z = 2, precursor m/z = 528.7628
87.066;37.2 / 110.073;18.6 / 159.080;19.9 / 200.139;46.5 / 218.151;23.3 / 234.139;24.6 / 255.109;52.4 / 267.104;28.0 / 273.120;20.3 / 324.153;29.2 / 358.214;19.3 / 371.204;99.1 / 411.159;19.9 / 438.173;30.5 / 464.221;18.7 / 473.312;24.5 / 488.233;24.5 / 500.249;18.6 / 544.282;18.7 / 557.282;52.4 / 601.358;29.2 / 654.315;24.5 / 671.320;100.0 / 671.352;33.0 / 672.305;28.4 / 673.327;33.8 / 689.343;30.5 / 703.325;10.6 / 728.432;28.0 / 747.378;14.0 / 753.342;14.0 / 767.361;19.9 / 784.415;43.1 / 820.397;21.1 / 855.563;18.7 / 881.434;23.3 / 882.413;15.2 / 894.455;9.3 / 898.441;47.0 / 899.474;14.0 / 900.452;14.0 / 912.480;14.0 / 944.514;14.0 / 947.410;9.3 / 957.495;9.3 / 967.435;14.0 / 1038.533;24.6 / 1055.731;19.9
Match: GTNINWHSK
Confidence in the match: 0.99
Not ruled out: none found
Formula: C46H69N15O14; Error: -3.6 ppm; Intensity explained: 43%; Cleavages seen: 6 of 8; Precursor neutral mass: 1055.511 Da; Specificity: one end was not made by the enzyme; Stretches of unproven order: G1-T2, S8-K9
Peak assignments: 110.073 [imm. H] | 159.080 [b2] | 234.139 [y2] | 255.109 [b3-H2O] | 273.120 [b3] | 371.204 [y3] | 500.249 [b5] | 557.282 [y4] | 654.315 [y5-NH3] | 671.320 [y5] | 767.361 [y6-NH3] | 784.415 [y6] | 881.434 [y7-NH3] | 898.441 [y7]

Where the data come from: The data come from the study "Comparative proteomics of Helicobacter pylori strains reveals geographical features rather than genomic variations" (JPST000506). Recorded for this sample: organism: Helicobacter pylori. Digestion of the proteins employed trypsin.